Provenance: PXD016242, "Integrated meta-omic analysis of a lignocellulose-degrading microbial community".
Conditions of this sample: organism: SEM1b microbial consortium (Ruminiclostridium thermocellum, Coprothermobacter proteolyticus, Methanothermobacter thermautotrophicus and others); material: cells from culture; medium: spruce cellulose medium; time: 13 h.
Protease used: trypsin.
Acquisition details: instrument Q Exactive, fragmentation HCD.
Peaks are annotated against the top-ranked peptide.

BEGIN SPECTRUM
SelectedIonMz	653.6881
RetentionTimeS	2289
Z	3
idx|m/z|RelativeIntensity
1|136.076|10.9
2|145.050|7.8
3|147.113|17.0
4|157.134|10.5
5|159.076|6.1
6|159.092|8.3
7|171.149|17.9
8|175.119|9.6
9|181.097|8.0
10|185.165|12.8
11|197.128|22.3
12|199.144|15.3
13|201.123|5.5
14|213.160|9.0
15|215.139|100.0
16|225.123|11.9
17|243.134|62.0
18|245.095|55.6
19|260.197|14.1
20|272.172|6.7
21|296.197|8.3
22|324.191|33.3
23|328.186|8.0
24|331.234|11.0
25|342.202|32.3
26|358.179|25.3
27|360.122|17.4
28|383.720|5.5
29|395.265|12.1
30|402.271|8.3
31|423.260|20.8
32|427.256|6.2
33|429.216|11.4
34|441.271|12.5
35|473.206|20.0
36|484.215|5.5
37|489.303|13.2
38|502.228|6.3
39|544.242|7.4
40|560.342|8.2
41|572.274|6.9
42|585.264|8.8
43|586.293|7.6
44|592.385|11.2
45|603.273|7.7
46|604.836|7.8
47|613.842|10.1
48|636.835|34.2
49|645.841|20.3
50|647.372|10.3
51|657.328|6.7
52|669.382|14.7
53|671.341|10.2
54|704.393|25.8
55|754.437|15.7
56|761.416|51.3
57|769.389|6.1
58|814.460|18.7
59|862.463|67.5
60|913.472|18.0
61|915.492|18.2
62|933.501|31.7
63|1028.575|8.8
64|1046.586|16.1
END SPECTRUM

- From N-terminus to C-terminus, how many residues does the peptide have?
  Residues: 20.

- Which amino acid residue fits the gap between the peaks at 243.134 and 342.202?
  Gap: 99.068 | Match: valine (V) | Residue mass: 99.068

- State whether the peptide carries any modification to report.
  Yes, record oxidation on M8.

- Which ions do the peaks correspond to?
  * 147.11 = y1+
* 260.20 = y2+
* 331.23 = y3+
* 402.27 = y4+
* 489.30 = y5+
* 560.34 = y6+
* 647.37 = y7+
* 324.19 = y7++
* 704.39 = y8+
* 761.42 = y9+
* 862.46 = y10+
* 933.50 = y11+
* 1046.59 = y12+
* 645.84 = y14++
* 243.13 = b2+
* 342.20 = b3+
* 441.27 = b4+
* 669.38 = b6+
* 913.47 = b8+
* 1028.58 = y12-H2O+
* 613.84 = y14-CH4SO++
* 636.84 = y14-H2O++
* 225.12 = b2-H2O+
* 423.26 = b4-H2O+
* 215.14 = a2+
* 159.08 = int(TG)
* 171.15 = int(VV-CO)
* 185.17 = int(IV-CO)
* 199.14 = int(VV)
* 213.16 = int(IV)
* 245.10 = int(PM[Oxidation])
* 328.19 = int(VLD)
* 358.18 = int(PM[Oxidation]L)
* 360.12 = int(DPM[Oxidation])
* 427.26 = int(VVLD)
* 429.22 = int(PM[Oxidation]LA)
* 473.21 = int(LDPM[Oxidation])

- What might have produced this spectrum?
  - EIVVLDPM[Oxidation]LATGGSASAAIK: 99%